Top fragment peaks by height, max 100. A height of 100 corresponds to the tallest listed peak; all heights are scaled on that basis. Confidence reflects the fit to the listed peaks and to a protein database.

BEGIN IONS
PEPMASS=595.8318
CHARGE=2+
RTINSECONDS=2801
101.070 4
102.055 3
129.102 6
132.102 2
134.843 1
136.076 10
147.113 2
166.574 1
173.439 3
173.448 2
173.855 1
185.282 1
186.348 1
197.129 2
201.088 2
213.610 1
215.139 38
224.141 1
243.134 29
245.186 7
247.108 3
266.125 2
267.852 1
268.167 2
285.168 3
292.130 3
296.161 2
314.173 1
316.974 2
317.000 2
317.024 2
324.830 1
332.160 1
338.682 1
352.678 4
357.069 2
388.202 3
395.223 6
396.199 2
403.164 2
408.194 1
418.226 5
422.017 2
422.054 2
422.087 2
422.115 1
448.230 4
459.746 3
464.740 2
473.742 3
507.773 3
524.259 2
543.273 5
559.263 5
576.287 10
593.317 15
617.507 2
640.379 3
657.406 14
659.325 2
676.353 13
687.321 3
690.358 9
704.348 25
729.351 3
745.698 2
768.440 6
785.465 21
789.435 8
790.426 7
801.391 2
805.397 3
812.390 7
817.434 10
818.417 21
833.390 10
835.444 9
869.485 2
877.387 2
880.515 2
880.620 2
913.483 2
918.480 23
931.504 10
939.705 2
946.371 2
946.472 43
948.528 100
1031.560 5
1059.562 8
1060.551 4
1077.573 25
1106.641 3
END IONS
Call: LEYQRQQLL
How sure: 0.99
Modified residues: none; Molecular formula: C53H87N15O16; Precursor mass error: +3.0 ppm; Bonds covered: 8 of 8; From protein: SWI/SNF complex subunit SMARCC2 (SMARCC2, Q8TAQ2); Organism: Homo sapiens; Precursor neutral mass: 1189.649 Da; Residues whose order the peaks leave open: none
Peak identities: 101.07 = imm(Q) | 102.06 = imm(E) | 132.10 = y1 | 136.08 = imm(Y) | 215.14 = a2 | 243.13 = b2 | 245.19 = y2 | 285.17 = internal-QR | 292.13 = internal-YQ | 448.23 = internal-YQR | 464.74 = b7-H2O^2+ | 473.74 = b7^2+ | 576.29 = internal-YQRQ | 640.38 = y5-NH3 | 657.41 = y5 | 690.36 = b5 | 768.44 = y6-NH3 | 785.47 = y6 | 790.43 = a6 | 801.39 = b6-NH3 | 818.42 = b6 | 918.48 = a7 | 931.50 = y7-NH3 | 946.47 = b7 | 948.53 = y7 | 1031.56 = a8 | 1059.56 = b8 | 1060.55 = y8-NH3 | 1077.57 = y8

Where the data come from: The sample was obtained from Homo sapiens. Keep in mind that nobody digested this sample with a protease before measuring it. Instrument for these spectra: Orbitrap Fusion.